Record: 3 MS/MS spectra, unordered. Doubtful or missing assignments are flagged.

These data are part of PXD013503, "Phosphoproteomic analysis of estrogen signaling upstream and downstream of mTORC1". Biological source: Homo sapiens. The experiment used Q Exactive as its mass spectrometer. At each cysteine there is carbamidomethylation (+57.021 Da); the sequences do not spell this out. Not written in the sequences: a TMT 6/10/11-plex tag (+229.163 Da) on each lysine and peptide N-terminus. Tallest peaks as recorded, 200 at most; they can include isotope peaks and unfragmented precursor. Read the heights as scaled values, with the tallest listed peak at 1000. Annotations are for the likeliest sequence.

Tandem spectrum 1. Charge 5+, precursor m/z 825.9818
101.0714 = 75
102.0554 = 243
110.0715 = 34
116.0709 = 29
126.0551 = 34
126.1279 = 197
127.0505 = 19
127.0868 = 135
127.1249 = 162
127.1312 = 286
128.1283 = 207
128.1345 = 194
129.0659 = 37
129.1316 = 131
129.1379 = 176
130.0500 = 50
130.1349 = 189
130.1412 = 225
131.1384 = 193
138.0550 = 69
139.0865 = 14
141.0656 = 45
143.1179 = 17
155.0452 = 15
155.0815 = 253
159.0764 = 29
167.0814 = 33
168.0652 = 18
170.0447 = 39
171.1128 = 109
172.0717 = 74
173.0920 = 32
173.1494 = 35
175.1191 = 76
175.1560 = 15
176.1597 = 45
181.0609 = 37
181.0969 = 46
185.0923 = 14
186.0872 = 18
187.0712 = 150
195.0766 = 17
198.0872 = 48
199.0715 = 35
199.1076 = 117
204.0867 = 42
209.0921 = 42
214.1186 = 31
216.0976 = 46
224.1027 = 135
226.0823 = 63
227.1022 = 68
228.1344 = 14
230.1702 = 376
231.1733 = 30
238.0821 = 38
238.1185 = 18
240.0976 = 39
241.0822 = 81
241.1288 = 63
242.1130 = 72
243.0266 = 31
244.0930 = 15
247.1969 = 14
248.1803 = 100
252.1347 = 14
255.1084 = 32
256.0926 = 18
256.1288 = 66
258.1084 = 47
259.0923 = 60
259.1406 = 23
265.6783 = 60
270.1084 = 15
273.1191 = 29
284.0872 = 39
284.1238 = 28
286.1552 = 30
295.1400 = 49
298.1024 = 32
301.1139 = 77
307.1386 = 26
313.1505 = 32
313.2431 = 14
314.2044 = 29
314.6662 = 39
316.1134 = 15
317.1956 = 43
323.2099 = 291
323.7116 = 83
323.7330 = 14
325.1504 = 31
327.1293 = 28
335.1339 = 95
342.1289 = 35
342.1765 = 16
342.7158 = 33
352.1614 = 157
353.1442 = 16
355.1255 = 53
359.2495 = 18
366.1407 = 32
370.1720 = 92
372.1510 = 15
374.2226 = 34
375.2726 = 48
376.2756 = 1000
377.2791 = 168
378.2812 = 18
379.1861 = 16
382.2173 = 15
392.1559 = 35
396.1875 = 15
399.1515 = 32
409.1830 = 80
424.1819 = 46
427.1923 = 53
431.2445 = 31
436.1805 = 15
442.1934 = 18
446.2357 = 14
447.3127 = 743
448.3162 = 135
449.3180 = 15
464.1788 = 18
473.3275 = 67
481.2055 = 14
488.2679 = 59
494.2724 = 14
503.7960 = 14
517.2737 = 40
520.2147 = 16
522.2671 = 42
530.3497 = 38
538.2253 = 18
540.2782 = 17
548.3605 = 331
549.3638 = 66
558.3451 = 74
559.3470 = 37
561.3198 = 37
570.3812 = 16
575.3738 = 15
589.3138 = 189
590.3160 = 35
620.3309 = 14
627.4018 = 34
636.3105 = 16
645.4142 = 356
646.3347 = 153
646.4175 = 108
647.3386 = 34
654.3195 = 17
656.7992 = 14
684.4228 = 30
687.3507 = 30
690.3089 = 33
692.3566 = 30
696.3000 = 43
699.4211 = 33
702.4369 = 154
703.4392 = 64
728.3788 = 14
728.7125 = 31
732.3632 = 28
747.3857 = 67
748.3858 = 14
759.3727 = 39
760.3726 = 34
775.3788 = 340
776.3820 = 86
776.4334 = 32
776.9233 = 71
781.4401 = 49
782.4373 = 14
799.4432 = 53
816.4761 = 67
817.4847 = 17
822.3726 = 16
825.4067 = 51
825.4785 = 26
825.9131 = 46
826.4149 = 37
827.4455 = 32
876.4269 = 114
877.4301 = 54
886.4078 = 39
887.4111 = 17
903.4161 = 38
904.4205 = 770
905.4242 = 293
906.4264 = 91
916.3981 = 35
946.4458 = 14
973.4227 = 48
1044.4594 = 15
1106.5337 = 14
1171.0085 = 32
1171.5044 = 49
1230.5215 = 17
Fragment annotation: -
Possible sequences: no reliable match
Observed mass: 4124.873 Da

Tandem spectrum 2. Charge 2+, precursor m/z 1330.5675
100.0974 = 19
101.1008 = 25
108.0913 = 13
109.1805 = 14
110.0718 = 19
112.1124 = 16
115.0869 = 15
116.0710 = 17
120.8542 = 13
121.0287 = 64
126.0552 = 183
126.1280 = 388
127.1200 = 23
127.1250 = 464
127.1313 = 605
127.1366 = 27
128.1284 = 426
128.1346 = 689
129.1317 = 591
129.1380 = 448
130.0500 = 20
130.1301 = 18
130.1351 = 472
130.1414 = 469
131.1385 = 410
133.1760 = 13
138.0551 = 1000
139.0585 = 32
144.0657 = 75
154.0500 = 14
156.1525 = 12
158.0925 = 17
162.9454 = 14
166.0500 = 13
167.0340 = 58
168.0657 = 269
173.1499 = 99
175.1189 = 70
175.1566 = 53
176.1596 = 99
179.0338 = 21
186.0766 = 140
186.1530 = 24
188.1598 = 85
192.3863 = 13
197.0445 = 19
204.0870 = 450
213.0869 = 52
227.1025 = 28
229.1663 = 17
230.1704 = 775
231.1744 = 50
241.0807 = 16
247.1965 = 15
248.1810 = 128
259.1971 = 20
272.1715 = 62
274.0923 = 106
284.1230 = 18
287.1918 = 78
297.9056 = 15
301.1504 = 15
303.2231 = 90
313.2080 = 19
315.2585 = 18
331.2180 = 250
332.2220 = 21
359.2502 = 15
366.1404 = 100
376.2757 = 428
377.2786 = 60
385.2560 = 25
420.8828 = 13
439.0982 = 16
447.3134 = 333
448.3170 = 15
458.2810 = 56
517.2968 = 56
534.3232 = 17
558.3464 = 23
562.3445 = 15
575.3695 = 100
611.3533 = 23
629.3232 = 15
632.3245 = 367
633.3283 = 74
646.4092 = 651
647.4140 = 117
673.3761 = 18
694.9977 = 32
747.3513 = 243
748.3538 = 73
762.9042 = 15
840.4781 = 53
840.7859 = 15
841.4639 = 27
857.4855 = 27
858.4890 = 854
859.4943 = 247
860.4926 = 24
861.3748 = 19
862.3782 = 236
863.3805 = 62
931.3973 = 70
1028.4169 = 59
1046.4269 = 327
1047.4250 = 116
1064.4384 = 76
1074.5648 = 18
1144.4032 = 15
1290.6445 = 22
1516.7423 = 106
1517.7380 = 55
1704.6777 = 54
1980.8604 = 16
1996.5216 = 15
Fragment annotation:
126.1280: reporter
127.1200: reporter
127.1250: reporter
127.1313: reporter
127.1366: reporter
128.1284: reporter
128.1346: reporter
129.1317: reporter
129.1380: reporter
130.1301: reporter
130.1351: reporter
130.1414: reporter
131.1385: reporter
213.0869: internal DP
227.1025: internal PE
230.1704: tag ion
231.1744: tag ion isotope
284.1230: internal PDA
303.2231: a1
331.2180: b1
332.2220: b1 isotope
359.2502: y1-NH3
376.2757: y1
377.2786: y1 isotope
447.3134: y2
448.3170: y2 isotope
517.2968: b2
558.3464: y3-NH3
575.3695: y3
632.3245: b3
633.3283: b3 isotope
646.4092: y4
647.4140: y4 isotope
747.3513: b4
748.3538: b4 isotope
840.4781: y6-H2O
841.4639: y6-NH3
858.4890: y6
859.4943: y6 isotope
860.4926: y6 2nd isotope
862.3782: b5
863.3805: b5 isotope
931.3973: b6-H3PO4
1046.4269: b7-H3PO4
1047.4250: b7-H3PO4 isotope
1074.5648: y8
1144.4032: b7
1290.6445: y10
1516.7423: y12
1517.7380: y12 isotope
1704.6777: b13-H3PO4
Possible sequences:
- TWDDDS[Phospho]DPESETDPDAQAK [almost certain]
Error: -0.4 ppm | Bonds covered: 13 of 18 | Observed mass: 2659.120 Da

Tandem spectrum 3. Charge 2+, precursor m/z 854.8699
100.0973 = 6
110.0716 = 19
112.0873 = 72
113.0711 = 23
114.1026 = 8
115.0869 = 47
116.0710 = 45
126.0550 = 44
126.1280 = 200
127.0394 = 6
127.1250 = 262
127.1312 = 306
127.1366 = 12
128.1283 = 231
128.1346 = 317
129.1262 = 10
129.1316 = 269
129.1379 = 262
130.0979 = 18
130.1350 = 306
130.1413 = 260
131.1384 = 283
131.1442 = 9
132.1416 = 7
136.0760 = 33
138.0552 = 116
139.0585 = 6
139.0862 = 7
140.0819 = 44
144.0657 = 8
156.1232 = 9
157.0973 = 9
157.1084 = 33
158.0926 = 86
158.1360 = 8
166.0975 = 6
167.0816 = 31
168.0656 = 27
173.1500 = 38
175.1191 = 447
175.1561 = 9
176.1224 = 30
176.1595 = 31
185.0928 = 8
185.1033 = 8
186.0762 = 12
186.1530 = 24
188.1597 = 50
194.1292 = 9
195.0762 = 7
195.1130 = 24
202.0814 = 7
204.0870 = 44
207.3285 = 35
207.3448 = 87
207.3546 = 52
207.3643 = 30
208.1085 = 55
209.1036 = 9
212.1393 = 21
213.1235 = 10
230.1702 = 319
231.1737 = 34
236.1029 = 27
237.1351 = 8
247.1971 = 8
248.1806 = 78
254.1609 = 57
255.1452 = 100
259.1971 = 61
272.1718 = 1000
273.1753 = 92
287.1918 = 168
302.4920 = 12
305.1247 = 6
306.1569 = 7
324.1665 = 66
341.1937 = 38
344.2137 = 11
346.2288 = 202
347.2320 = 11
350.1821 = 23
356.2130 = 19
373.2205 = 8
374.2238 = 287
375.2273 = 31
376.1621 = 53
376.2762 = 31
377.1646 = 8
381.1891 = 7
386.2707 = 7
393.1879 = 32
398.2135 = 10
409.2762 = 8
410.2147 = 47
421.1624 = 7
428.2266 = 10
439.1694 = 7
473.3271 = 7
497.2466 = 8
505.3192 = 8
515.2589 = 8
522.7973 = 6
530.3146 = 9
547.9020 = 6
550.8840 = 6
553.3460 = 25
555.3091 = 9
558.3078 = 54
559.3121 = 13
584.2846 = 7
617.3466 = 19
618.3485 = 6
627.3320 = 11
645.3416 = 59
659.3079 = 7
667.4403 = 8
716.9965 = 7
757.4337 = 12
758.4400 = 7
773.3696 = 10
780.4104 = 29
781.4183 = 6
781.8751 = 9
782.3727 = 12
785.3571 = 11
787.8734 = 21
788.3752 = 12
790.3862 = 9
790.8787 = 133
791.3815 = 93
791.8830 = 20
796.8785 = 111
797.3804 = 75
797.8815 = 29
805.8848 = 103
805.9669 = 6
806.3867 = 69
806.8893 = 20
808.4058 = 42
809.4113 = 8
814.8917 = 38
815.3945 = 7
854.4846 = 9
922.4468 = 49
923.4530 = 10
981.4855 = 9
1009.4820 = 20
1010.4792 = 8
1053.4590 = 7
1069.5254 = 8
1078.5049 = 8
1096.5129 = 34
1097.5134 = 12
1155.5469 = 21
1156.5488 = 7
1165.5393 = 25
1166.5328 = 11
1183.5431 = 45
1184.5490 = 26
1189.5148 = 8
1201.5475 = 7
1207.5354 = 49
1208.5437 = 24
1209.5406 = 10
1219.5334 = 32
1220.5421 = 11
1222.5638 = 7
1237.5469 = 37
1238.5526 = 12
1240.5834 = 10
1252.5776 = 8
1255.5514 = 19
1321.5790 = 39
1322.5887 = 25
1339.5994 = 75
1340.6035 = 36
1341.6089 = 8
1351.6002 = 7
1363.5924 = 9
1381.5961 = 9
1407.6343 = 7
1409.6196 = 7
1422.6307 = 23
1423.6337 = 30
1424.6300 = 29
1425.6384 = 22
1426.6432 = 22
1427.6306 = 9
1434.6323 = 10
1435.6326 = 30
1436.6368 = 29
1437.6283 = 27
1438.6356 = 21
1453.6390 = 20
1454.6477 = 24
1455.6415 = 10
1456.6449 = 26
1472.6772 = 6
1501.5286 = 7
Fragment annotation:
112.0873: imm. R-NH3
126.1280: reporter
127.1250: reporter
127.1312: reporter
127.1366: reporter
128.1283: reporter
128.1346: reporter
129.1262: reporter
129.1316: reporter
129.1379: reporter
130.1350: reporter
130.1413: reporter
131.1384: reporter
131.1442: reporter
132.1416: reporter isotope
136.0760: imm. Y
157.0973: internal SP-CO
157.1084: y1-H2O
158.0926: y1-NH3
167.0816: internal SP-H2O
175.1191: y1
176.1224: y1 isotope
185.0928: internal SP
202.0814: internal NS
230.1702: tag ion
231.1737: tag ion isotope
254.1609: y2-H2O
255.1452: y2-NH3
259.1971: a1
272.1718: y2
273.1753: y2 isotope
287.1918: b1
341.1937: y3-H3PO4
346.2288: a2
347.2320: a2 isotope
356.2130: b2-H2O
374.2238: b2
375.2273: b2 isotope
421.1624: y3-H2O
428.2266: y4-H3PO4
439.1694: y3
515.2589: y5-H3PO4
530.3146: a4
558.3078: b4
559.3121: b4 isotope
617.3466: a5
618.3485: a5 isotope
627.3320: b5-H2O
645.3416: b5
780.4104: a6
781.4183: a6 isotope
790.3862: b6-H2O
805.8848: precursor-H3PO4^2
806.3867: precursor-H3PO4^2 isotope
806.8893: precursor-H3PO4^2 2nd isotope
808.4058: b6
809.4113: b6 isotope
922.4468: b7
923.4530: b7 isotope
981.4855: a8
1009.4820: b8
1010.4792: b8 isotope
1053.4590: y10-H3PO4
1078.5049: b9-H2O
1096.5129: b9
1097.5134: b9 isotope
1155.5469: a10
1156.5488: a10 isotope
1165.5393: b10-H2O
1166.5328: b10-H2O isotope
1183.5431: b10
1184.5490: b10 isotope
1237.5469: y12-H3PO4
1238.5526: y12-H3PO4 isotope
1339.5994: b12-H3PO4
1340.6035: b12-H3PO4 isotope
1341.6089: b12-H3PO4 2nd isotope
Possible sequences:
- GSPSSYNSSSSS[Phospho]PR [almost certain]
Error: -3.0 ppm | Bonds covered: 12 of 13 | Observed mass: 1707.725 Da